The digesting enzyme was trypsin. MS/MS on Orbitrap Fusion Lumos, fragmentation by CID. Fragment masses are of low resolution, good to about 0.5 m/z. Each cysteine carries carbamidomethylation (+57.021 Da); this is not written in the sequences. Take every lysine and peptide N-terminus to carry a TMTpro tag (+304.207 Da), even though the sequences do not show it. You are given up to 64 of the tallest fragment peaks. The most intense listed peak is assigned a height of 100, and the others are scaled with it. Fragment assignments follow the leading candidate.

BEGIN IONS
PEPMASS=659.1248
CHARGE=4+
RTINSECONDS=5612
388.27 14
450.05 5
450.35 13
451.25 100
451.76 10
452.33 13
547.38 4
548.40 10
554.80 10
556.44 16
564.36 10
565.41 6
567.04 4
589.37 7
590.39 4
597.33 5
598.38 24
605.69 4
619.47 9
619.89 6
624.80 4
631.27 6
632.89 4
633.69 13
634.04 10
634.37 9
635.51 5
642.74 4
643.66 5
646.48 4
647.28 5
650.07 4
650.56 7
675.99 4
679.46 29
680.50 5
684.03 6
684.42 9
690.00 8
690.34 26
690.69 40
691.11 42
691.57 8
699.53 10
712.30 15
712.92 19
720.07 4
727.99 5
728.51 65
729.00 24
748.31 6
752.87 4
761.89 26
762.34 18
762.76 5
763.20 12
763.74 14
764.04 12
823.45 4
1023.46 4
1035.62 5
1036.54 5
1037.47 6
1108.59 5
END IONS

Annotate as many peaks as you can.
- y1 +K, 451.25
- y2 +L, 564.36
- y3 +D, 679.46
- y4^2 +K, 556.44
- y6^2 +GV, 634.37
- y8^2 +EE, 763.74
- y13^3, 690.69
- b6, 1037.47
- b7^2 +A, 554.80
- b8^2 +E, 619.47
- b9^2 +E, 684.03
- b10^2 +G, 712.30
- b11^2 +V, 761.89

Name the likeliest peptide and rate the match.
1) IFDIDEAEEGVKDLK [99%]

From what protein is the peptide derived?
Eukaryotic translation initiation factor 2 subunit 2 (EIF2S2, P20042), residues 88 to 102.

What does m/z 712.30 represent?
mz=712.30; ion=b10^2; description=the first 10 residues (IFDIDEAEEG), charge 2+